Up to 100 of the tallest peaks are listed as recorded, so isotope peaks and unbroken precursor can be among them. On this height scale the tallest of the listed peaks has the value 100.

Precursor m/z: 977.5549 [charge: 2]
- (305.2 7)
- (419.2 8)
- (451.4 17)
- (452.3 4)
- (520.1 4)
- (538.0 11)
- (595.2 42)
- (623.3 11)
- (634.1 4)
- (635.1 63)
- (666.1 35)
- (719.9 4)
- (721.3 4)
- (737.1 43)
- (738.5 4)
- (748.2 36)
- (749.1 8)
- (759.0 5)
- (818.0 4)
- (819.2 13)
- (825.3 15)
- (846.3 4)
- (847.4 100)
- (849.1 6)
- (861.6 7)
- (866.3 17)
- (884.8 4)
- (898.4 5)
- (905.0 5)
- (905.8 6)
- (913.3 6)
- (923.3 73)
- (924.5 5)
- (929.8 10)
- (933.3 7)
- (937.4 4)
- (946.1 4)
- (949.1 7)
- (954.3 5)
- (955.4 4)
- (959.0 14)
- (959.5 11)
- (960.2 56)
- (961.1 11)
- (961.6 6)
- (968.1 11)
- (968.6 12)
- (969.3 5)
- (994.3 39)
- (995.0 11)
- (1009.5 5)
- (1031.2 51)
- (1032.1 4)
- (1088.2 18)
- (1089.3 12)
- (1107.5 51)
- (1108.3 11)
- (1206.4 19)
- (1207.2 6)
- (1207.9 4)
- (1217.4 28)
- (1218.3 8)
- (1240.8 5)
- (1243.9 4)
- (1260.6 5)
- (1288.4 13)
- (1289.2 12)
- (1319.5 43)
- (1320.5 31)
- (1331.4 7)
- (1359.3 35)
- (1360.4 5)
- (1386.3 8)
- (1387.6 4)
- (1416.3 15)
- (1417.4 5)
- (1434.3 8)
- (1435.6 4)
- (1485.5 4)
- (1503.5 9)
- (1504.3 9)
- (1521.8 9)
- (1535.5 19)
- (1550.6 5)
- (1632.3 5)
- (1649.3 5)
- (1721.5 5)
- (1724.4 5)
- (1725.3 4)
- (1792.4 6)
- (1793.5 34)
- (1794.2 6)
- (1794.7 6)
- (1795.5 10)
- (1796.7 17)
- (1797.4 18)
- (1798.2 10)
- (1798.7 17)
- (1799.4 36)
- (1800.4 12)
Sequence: [TMTpro]-NTDLVIAGEAAGSK[TMTpro] (very strong)
Modifications: a TMTpro tag on the N-terminus and a TMTpro tag on K14 | Formula: C72[13C]14H146N18[15N]4O28 | Explained intensity: 65% | Bonds covered: 12 of 13 | Measured neutral mass: 1953.095 Da
Annotation: b5 (847.4), y7 (923.3), b3 (635.1), b6 (960.2), y9 (1107.5), b7 (1031.2), y11 (1319.5), y5 (737.1), y3 (595.2), y8 (994.3), b4 (748.2), y4 (666.1), b11 (1359.3), y11 M+1 (1320.5), b9 (1217.4), y13 (1535.5), y10 (1206.4), b8 (1088.2), y6 (866.3), b12 (1416.3), a5 (819.2), b10 (1288.4), b8 M+1 (1089.3), b10 M+1 (1289.2), parent-18^2+ (968.6), b6 M+1 (961.1), y9 M+1 (1108.3), y2 (538.0), b13 (1503.5), b9 M+1 (1218.3), b4 M+1 (749.1), b1 (419.2), b12 M+1 (1417.4), b11 M+1 (1360.4), b13-18 (1485.5), b7 M+1 (1032.1)

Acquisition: Sample: Bacillus phage SPO1. Sample conditions: material: phage-infected cell lysate; extract: soluble protein after heat treatment (PISA); multiplexed conditions: buffer control, 3′3′-cGAMP 200 µM, 3′3′-cGG 200 µM; heat gradient 48–58 °C. Proteins were digested with trypsin. Instrument: Orbitrap Eclipse (fragmentation by CID). Low-resolution MS/MS; allow 0.5 m/z on fragment masses.